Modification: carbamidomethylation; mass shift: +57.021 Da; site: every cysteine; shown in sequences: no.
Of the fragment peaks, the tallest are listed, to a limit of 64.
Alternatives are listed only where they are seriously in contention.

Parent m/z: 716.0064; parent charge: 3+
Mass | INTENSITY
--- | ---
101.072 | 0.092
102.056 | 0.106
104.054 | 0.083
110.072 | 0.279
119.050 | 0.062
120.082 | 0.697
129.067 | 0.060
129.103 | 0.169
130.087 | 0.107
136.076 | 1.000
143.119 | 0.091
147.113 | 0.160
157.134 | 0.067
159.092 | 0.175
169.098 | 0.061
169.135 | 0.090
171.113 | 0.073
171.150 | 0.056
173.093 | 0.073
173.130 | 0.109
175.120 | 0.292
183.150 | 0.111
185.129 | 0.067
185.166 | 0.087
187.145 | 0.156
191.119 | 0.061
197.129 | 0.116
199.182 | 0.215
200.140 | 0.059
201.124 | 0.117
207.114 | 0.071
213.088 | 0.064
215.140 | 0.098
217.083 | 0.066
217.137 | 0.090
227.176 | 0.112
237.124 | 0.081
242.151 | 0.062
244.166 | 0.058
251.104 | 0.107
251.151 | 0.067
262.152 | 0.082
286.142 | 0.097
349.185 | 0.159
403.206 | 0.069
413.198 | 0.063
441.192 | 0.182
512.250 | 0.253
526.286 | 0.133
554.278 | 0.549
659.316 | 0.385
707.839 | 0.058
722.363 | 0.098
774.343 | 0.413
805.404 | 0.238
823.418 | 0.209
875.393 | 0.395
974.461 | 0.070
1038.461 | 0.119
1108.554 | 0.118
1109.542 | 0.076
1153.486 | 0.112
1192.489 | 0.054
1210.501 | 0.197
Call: ATMHLPATIGDYTDFYSSR
How sure: almost certain, 99%
Alternative assignments: none found
PTMs: none
Chemical formula: C95H140N24O31S
Theoretical neutral mass: 2144.9837 Da
Precursor mass error: +6.4 ppm
Explained intensity: 73%
Bonds covered: 15 of 18
Organism: Homo sapiens
Stretches of unproven order: A1-T2, M3-H4, P6-A7
Peak annotations:
ion	m/z
y1	175.12
y2	262.15
y3	349.19
y4	512.25
y5	659.32
y6	774.34
y7	875.39
y8	1038.46
y9	1153.49
y10	1210.50
b2	173.09
b4	441.19
b5	554.28
b7	722.36
b8	823.42
b11	1108.55
y10-H2O	1192.49
b8-H2O	805.40
b8-H2O^2	403.21
a4	413.20
a5	526.29
internal IG-CO	143.12
internal PA	169.10
internal IG	171.11
internal TI-CO	187.15
internal TI-H2O	197.13
internal TI	215.14
internal TD	217.08
internal YS	251.10
internal HL	251.15
internal IGD	286.14
imm. M	104.05
imm. H	110.07
imm. F	120.08
imm. Y	136.08

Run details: The sample was prepared from Homo sapiens. Experimental condition: method: Q Exactive, LC-MS/MS. The peptide ions were fragmented by HCD.